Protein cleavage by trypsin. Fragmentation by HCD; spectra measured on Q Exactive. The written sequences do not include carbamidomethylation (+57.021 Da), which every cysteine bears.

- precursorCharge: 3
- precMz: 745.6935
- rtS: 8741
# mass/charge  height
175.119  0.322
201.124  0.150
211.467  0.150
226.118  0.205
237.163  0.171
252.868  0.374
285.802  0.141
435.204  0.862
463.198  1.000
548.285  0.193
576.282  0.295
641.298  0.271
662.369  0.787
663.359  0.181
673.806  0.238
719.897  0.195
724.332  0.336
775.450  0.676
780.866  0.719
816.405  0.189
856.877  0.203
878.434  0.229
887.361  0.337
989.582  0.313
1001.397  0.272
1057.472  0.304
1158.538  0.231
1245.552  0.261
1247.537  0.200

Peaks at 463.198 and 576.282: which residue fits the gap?
The residue mass of leucine or isoleucine (L/I) is 113.084, which matches the gap of 113.084.

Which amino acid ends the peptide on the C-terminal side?
R, arginine.

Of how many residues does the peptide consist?
20 residues in total.

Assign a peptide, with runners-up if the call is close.
(pyro)-QFGFLVLTTSTGIMDHEEAR - 99%

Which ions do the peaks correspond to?
463.198 is b4, 435.204 is a4, 780.866 is y14++, 887.361 is y7, 724.332 is y13++, 175.119 is y1, 1057.472 is y9, 576.282 is b5, 641.298 is y5, 1245.552 is y11, 673.806 is y12++, 1158.538 is y10, 878.434 is y16-NH3++, 548.285 is a5

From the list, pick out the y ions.
y1, y5, y7, y9, y10, y11, y12, y13 and y14.

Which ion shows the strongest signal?
m/z 463.198, ion b4, the first 4 residues (QFGF), charge 1+.

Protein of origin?
40S ribosomal protein S15a (NEMVEDRAFT_v1g159589, A7RJV0), residues 98 to 117.